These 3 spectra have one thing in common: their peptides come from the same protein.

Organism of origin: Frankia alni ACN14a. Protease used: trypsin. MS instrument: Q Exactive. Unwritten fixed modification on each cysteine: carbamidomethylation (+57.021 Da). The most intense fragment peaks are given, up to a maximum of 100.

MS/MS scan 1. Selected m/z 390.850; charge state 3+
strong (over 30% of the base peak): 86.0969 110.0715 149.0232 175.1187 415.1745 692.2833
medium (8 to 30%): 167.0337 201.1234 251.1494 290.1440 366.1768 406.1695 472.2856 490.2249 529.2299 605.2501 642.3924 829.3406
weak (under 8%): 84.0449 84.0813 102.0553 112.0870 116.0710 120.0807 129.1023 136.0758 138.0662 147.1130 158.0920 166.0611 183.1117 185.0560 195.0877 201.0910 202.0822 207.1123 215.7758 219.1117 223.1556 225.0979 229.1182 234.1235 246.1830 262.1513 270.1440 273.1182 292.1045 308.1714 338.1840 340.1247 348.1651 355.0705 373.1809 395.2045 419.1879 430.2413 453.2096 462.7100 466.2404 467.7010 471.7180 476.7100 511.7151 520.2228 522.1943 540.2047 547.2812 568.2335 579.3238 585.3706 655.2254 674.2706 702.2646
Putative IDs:
1. IDIHSDAEDR	0.99
Peak assignments:
86.0969 → Imm-L/I
110.0715 → Imm-H
415.1745 → y7^2
692.2833 → y6
175.1187 → y1
406.1695 → y7-H2O^2
201.1234 → a2
490.2249 → y4
290.1440 → y2
529.2299 → y9^2
366.1768 → internal-DIH
605.2501 → y5
829.3406 → y7
251.1494 → internal-IH
225.0979 → internal-HS
471.7180 → y8^2
462.7100 → y8-H2O^2
520.2228 → y9-H2O^2
158.0920 → y1-NH3
229.1182 → b2
419.1879 → y3
102.0553 → Imm-E
112.0870 → Imm-R-NH3
453.2096 → internal-DIHS
273.1182 → y2-NH3
223.1556 → internal-IH-CO
340.1247 → internal-HSD
84.0449 → Imm-E-H2O
674.2706 → y6-H2O
338.1840 → internal-IHS
201.0910 → y3-H2O^2

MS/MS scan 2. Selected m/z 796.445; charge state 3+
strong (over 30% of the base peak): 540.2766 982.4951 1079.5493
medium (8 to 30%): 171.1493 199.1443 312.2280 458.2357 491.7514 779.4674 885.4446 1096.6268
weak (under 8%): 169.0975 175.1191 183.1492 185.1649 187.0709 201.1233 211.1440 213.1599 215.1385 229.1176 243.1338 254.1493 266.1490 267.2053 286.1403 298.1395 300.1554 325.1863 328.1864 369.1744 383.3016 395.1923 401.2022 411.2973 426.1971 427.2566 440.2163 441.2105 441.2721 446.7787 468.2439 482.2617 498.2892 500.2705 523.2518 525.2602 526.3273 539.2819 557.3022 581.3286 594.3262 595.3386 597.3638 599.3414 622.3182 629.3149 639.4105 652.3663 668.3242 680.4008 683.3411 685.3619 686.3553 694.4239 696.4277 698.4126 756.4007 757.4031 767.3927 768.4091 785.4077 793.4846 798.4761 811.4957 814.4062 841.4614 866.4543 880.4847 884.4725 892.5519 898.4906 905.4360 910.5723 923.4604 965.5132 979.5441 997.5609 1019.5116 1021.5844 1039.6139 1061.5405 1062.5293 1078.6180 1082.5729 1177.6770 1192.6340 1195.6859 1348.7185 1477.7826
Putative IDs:
1. VVLVDLGTIEGVLPPAEQVPGER	0.99
Peak assignments:
1079.5493 → y10
540.2766 → y10^2
982.4951 → y9
458.2357 → y4
199.1443 → b2
491.7514 → y9^2
171.1493 → a2
312.2280 → b3
779.4674 → b8-H2O
885.4446 → y8
1096.6268 → b11
1192.6340 → y11
892.5519 → b9-H2O
685.3619 → y6
175.1191 → y1
814.4062 → y7
622.3182 → internal-PPAEQV
557.3022 → y5
1078.6180 → b11-H2O
639.4105 → b6
1062.5293 → y10-NH3
328.1864 → internal-LVD
441.2105 → y4-NH3
523.2518 → internal-PPAEQ
526.3273 → b5
427.2566 → internal-VLVD
1348.7185 → y13
185.1649 → internal-VL-CO
169.0975 → internal-PA
213.1599 → internal-VL
395.1923 → internal-PPAE
866.4543 → y17-NH3^2
411.2973 → b4
183.1492 → internal-LP-CO
696.4277 → b7
1061.5405 → y10-H2O
211.1440 → internal-LP
298.1395 → internal-PAE
266.1490 → internal-PPA
286.1403 → internal-DLG
1039.6139 → b10
426.1971 → internal-PAEQ
1177.6770 → b12-H2O
1195.6859 → b12
300.1554 → internal-IEG
201.1233 → internal-DL-CO
243.1338 → internal-IE
383.3016 → a4
254.1493 → internal-VPG
187.0709 → internal-EG
229.1176 → internal-DL
1021.5844 → b10-H2O
215.1385 → internal-TI
401.2022 → internal-GTIE
441.2721 → internal-LVDL
325.1863 → internal-QVP

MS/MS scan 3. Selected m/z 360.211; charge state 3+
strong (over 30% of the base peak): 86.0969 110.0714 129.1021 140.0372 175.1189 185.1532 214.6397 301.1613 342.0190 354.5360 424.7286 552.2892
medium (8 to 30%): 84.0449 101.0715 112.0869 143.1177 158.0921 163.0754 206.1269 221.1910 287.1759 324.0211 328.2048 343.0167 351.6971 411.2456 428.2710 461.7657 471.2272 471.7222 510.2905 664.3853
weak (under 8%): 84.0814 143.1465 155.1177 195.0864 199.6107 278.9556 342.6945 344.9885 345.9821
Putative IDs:
1. RSGPPGVPRR	0.99
Peak assignments:
175.1189 → y1
301.1613 → b3
552.2892 → b6
354.5360 → precursor-NH3^3
214.6397 → y3^2
428.2710 → y3
461.7657 → y9^2
112.0869 → Imm-R-NH3
411.2456 → y3-NH3
206.1269 → y3-NH3^2
158.0921 → y1-NH3
664.3853 → y6-NH3
199.6107 → b4^2

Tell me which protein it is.
Transcription termination/antitermination protein NusA (nusA, Q0RDS2).

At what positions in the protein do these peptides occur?
VVLVDLGTIEGVLPPAEQVPGER (129-151), IDIHSDAEDR (316-325), RSGPPGVPRR (343-352).

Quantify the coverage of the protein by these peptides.
43 of 365 residues; coverage 12%.